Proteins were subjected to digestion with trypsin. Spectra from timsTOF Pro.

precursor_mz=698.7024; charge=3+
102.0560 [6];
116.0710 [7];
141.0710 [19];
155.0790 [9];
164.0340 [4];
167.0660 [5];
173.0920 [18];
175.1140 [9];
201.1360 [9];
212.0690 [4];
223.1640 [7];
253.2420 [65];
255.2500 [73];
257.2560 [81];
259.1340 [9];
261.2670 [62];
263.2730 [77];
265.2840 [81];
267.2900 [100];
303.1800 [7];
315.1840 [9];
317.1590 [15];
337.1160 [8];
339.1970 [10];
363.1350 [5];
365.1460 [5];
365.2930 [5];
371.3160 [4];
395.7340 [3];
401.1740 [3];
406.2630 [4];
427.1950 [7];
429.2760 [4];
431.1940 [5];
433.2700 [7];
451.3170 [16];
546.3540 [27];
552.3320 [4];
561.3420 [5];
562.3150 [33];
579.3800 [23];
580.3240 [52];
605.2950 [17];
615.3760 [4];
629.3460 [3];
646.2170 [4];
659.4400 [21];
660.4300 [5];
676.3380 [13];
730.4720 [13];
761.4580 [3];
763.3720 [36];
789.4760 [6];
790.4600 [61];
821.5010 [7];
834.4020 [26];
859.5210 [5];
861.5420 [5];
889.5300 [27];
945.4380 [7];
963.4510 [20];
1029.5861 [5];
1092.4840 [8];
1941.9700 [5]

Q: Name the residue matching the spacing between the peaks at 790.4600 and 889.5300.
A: The residue mass of valine (V) is 99.0684, which matches the gap of 99.0700.

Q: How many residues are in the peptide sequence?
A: A total of 18 residues.

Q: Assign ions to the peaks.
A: 102.06 imm(E); 406.26 b1; 552.33 a3; 562.32 b3-H2O; 580.32 b3; 605.30 y6; 676.34 y7; 763.37 y8; 790.46 b5; 834.40 y9; 889.53 b6; 945.44 y10-H2O; 963.45 y10; 1092.48 y11

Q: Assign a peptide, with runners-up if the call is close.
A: (tmtpro)-TSSPLVLEEASASQAGSR
Confidence: 0.99
Another precursor seems to contribute: (tmtpro)-QLIAEGNNEELQK(tmtpro) (3+, m/z 698.73): 451.32 y1; 546.35 b2; 579.38 y2; 659.44 b3; 730.47 b4; 821.50 y4; 859.52 b5